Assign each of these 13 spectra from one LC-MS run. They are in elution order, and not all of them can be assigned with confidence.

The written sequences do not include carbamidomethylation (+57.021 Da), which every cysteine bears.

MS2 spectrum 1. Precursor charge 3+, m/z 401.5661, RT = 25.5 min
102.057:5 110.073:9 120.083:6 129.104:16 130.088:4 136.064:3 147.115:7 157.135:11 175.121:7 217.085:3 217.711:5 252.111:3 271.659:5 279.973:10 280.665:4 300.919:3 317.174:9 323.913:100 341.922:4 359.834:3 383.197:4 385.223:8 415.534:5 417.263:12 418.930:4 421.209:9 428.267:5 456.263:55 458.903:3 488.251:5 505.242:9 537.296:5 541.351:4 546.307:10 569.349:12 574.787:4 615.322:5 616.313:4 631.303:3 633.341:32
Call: DRLAISENRK isolated at M+1, 99%
Matched peaks: 456.263: b4, 633.341: y5, 129.104: y1-H2O, 569.349: b5, 417.263: y3, 546.307: y4, 317.174: y5(2+), 385.223: b3, 147.115: y1, 428.267: a4, 102.057: imm(E), 616.313: y5-NH3, 130.088: y1-NH3, 541.351: a5

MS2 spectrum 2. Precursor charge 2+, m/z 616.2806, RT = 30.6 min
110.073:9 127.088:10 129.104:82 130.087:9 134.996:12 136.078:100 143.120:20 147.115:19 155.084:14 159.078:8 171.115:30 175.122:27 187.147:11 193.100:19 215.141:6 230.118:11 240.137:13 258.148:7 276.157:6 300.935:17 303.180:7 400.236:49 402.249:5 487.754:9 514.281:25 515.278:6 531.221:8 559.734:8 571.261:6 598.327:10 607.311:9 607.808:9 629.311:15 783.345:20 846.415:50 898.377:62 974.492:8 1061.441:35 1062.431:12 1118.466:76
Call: LGYDGD(-18.01)DNPQR, 85%
Error: +16.3 ppm
Protein match: Component of an iron-sulfur oxidase (lutB, A0A1D2KNF7)
Matched peaks: 136.078: imm(Y), 1118.466: y10, 898.377: y8, 400.236: y3, 1061.441: y9, 171.115: b2, 175.122: y1, 514.281: y4, 143.120: a2, 783.345: y7, 629.311: y5, 559.734: y10(2+), 531.221: y9(2+), 303.180: y2

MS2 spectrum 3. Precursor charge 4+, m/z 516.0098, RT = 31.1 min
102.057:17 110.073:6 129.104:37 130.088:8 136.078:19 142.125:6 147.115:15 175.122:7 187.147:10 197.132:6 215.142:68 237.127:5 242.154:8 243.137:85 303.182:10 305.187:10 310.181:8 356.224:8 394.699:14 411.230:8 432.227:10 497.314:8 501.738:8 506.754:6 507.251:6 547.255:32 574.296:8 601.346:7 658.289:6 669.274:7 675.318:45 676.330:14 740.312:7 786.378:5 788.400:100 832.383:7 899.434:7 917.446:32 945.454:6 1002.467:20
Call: LTEKEQSEIGNDDYYKK isolated at M+1, 90%
Matched peaks: 215.142: b2, 129.104: y1-H2O, 1002.467: y8, 136.078: imm(Y), 102.057: imm(E), 147.115: y1, 187.147: a2, 130.088: y1-NH3, 501.738: y8(2+), 601.346: y4, 197.132: b2-H2O

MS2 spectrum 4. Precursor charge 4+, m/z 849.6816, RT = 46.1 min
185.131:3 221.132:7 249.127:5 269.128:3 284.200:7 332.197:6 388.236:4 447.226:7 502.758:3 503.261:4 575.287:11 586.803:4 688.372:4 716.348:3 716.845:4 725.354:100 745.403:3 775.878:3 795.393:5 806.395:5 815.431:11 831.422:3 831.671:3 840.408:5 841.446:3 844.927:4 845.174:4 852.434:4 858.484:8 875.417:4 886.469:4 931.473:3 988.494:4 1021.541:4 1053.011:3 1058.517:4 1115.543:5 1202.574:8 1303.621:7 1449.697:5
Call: APQQQNLHSVSVEN(+0.98)GTLAEGSSYHLEIDAAAR isolated at M+2, 50% / APQQQNLHSVSVENGTLAEGSSYHLEIDAAAR isolated at M+3, 5%
Matched peaks (top candidate): 858.484: y8, 795.393: y15(2+), 844.927: precursor-NH3(4+), 388.236: y4, 503.261: y5, 988.494: y19(2+), 586.803: b11-H2O(2+), 845.174: precursor-NH3(4+) isotope, 831.422: y31(4+), 502.758: b9(2+), 1053.011: y20(2+), 841.446: y8-NH3, 745.403: y7, 831.671: y31(4+) isotope

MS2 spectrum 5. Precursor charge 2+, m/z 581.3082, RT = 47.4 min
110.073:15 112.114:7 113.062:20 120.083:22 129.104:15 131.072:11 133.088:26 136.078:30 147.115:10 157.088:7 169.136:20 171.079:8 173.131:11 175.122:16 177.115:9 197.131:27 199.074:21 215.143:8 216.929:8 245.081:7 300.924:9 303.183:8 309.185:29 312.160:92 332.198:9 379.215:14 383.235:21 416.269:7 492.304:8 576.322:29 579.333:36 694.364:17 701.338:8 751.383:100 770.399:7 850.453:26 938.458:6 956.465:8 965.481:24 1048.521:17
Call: (+26.02)-LGDVGDYIQR, 70%
Matched peaks: 751.383: y6, 312.160: b3, 579.333: y4, 136.078: imm(Y), 197.131: b2, 850.453: y7, 965.481: y8, 169.136: a2, 694.364: y5, 175.122: y1, 303.183: y2, 416.269: y3, 112.114: a1

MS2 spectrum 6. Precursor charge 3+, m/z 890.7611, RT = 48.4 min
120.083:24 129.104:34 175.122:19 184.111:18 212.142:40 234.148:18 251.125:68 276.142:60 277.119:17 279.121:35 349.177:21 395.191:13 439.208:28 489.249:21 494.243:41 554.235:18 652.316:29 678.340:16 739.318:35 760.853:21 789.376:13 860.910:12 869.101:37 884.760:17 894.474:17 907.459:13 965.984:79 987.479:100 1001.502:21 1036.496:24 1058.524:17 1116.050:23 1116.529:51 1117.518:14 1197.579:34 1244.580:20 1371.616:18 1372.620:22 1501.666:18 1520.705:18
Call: M(+15.99)KYDNAPLSIFEQEPTHYANER isolated at M+1, 99%
Matched peaks: 987.479: y8, 965.984: y16(2+), 276.142: b2, 1116.529: y9, 494.243: y8(2+), 212.142: b2-CH4SO, 869.101: precursor-CH4SO(3+), 739.318: b6, 1197.579: y20(2+), 652.316: y5, 439.208: b3, 1036.496: b9, 120.083: imm(F), 1001.502: y17(2+), 760.853: y12(2+), 489.249: y4, 1244.580: y10, 175.122: y1, 554.235: b4, 1520.705: y12, 884.760: precursor-NH3(3+), 1058.524: y18(2+), 395.191: y6(2+), 789.376: y6, 860.910: y14(2+)

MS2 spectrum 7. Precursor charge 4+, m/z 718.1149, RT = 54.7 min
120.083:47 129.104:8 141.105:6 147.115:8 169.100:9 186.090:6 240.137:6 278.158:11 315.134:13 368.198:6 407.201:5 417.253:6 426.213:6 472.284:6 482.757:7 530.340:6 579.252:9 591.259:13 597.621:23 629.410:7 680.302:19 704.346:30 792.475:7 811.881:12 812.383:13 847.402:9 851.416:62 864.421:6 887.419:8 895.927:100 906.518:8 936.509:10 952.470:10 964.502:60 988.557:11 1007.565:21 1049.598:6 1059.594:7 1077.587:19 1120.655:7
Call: RFDGDLFLLPAAQNSDKDAITGDEMK isolated at M+2, 99%
Protein match: Septum site-determining protein MinD (minD, A0A1D2KDS7)
Matched peaks: 895.927: y17(2+), 851.416: b7, 964.502: b8, 120.083: imm(F), 704.346: b6, 597.621: y17(3+), 1077.587: b9, 680.302: y6, 812.383: y15(2+) isotope, 591.259: b5, 811.881: y15(2+), 278.158: y2, 936.509: a8, 952.470: y18(2+), 847.402: y16(2+), 579.252: y5, 169.100: internal PA, 887.419: y17-NH3(2+), 147.115: y1, 129.104: y1-H2O, 482.757: b8(2+), 240.137: internal PAA, 426.213: b7(2+), 864.421: y8, 141.105: internal PA-CO, 1049.598: a9, 368.198: internal PAAQ, 407.201: y3

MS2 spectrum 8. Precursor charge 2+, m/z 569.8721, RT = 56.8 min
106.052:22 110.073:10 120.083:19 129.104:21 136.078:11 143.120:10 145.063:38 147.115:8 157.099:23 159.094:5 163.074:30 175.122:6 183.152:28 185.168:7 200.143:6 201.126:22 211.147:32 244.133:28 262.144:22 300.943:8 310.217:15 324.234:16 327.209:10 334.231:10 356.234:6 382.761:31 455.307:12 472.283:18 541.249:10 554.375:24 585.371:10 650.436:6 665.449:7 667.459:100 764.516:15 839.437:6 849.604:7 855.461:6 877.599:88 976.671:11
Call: KNLVVLPIVGS, 99%
Error: +15.4 ppm
Protein match: Small ribosomal subunit protein uS5 (rpsE, A0A1D2L5F4)
Matched peaks: 667.459: b6, 877.599: b8, 145.063: y2-H2O, 211.147: internal LP, 382.761: b7(2+), 163.074: y2, 244.133: y3-H2O, 183.152: internal LP-CO, 554.375: b5, 157.099: internal VG, 106.052: y1, 262.144: y3, 129.104: internal VG-CO, 472.283: y5, 324.234: internal LPI, 310.217: internal VLP, 764.516: b7, 455.307: b4, 976.671: b9, 334.231: b6(2+), 327.209: internal NLV, 585.371: y6, 849.604: a8, 650.436: b6-NH3, 356.234: b3

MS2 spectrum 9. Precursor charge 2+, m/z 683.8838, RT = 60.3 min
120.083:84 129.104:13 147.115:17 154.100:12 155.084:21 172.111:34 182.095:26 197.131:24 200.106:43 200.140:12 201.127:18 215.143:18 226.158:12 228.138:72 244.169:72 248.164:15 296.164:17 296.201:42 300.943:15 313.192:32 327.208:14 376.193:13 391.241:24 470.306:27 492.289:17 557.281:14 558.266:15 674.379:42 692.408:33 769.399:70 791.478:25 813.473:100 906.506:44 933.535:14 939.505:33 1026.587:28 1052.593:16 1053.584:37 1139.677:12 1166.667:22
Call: QALFDVSLTFPK isolated at M+1, 99%
Protein match: Phosphate ABC transporter (ATP-binding protein) (pstB, A0A1D2K0S1)
Matched peaks: 120.083: imm(F), 244.169: y2, 906.506: y8, 200.106: b2, 674.379: precursor-H2O(2+), 1053.584: y9, 172.111: a2, 692.408: y6, 313.192: b3, 182.095: b2-H2O, 791.478: y7, 197.131: internal LT-H2O, 391.241: y3, 1166.667: y10, 215.143: internal LT, 201.127: internal SL, 147.115: y1, 296.164: b3-NH3, 492.289: y4, 558.266: b5-NH3, 557.281: b5-H2O, 376.193: internal LFD, 129.104: y1-H2O, 226.158: y2-H2O

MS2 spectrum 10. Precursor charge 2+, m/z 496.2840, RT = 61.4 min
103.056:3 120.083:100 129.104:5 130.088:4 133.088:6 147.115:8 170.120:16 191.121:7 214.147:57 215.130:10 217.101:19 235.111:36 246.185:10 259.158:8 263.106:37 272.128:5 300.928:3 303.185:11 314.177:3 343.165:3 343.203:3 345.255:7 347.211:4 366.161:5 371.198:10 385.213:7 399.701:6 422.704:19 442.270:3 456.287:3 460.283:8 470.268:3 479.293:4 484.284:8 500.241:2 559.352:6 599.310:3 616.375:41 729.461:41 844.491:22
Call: FDLGVDVVK, 99%
Error: +15.0 ppm
Protein match: Inosine-5'-monophosphate dehydrogenase (guaB, A0A1D2KFH5)
Matched peaks: 120.083: imm(F), 616.375: y6, 729.461: y7, 263.106: b2, 235.111: a2, 844.491: y8, 371.198: internal GVDV, 246.185: y2, 147.115: y1, 460.283: y4, 385.213: internal DLGV, 345.255: y3, 559.352: y5, 272.128: internal GVD, 129.104: y1-H2O, 130.088: y1-NH3, 314.177: internal VDV, 442.270: y4-H2O

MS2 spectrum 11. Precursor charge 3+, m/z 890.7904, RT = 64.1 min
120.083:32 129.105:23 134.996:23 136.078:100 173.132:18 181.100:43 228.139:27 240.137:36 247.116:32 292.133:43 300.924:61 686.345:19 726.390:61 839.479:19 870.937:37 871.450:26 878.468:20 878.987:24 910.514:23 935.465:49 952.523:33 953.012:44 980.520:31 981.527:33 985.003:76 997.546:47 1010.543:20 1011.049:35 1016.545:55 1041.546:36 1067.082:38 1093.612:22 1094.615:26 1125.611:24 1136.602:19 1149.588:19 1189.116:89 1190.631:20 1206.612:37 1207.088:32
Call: GSLNDTLVEMQQDLQSAISYSGGKK isolated at M+1, 90%
Protein match: GMP reductase (guaC, A0A1D2KGK5)
Matched peaks: 136.078: imm(Y), 985.003: y18(2+), 726.390: y7, 935.465: y17(2+), 997.546: y10, 870.937: y16(2+), 1206.612: y22(2+), 240.137: b3-H2O, 1041.546: y19(2+), 981.527: y10-NH3 isotope, 980.520: y10-NH3, 228.139: internal LN, 871.450: y24(3+), 1125.611: y11, 910.514: y9, 129.105: y1-H2O, 1149.588: y21(2+), 839.479: y8

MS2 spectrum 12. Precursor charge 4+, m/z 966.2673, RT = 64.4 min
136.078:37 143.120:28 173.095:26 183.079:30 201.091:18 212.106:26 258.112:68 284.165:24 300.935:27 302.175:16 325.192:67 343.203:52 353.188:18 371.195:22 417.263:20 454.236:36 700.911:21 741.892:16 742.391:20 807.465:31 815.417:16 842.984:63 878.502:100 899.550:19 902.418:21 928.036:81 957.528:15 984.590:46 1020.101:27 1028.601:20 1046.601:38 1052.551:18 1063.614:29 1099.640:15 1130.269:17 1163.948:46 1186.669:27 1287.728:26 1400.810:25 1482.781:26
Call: EAGITADYVAGHSLGEYSALVAANVLTSAEAAQLVNKR isolated at M+2, 90%
Protein match: Malonyl CoA-acyl carrier protein transacylase (fabD, A0A1D2KXC7)
Matched peaks: 878.502: y17(2+), 928.036: y18(2+), 258.112: b3, 842.984: y16(2+), 343.203: a4, 984.590: y19(2+), 1163.948: y34(3+), 136.078: imm(Y), 454.236: b5-H2O, 807.465: y15(2+), 183.079: b2-H2O, 1063.614: y21(2+), 1186.669: y11, 1020.101: y20(2+), 1287.728: y12, 173.095: a2, 1400.810: y13, 284.165: internal LTS-H2O, 371.195: b4, 700.911: y13(2+), 902.418: b18-H2O(2+), 417.263: y3, 1028.601: y9, 899.550: y8, 353.188: b4-H2O, 201.091: b2, 1130.269: y33(3+), 302.175: internal LTS, 1099.640: y10

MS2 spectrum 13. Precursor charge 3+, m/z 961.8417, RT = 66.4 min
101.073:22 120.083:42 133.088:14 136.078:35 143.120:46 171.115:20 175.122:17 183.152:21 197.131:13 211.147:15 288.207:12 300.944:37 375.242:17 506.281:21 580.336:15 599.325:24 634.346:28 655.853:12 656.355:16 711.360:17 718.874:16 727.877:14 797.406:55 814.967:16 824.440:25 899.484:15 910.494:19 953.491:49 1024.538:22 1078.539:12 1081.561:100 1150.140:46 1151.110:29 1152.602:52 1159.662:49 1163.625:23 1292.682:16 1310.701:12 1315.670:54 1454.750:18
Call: EMVTHLIEPLFSGIYAGNLYQMSLR isolated at M+1, 99%
Protein match: Coproporphyrinogen III oxidase (hemG, A0A1D2L3L6)
Matched peaks: 1081.561: y9, 797.406: y6, 1315.670: y11, 1152.602: y10, 953.491: b8, 143.120: internal GI-CO, 120.083: imm(F), 136.078: imm(Y), 634.346: y5, 824.440: b7, 1163.625: b10, 1024.538: y8, 101.073: imm(Q), 506.281: y4, 183.152: internal PL-CO, 171.115: internal GI, 910.494: y7, 1454.750: b13, 711.360: b6, 175.122: y1, 375.242: y3, 1292.682: b11-H2O, 718.874: b13-H2O(2+), 656.355: b11(2+) isotope, 211.147: internal PL, 727.877: b13(2+), 655.853: b11(2+), 1310.701: b11, 288.207: y2

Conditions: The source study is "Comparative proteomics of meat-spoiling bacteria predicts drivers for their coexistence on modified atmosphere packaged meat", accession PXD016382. Sample details: material: bacterial cells; medium: meat simulation medium; time: exponential growth phase. Proteolytic enzyme: trypsin. The fragmentation method was HCD, and the measurements were made on Q Exactive HF-X.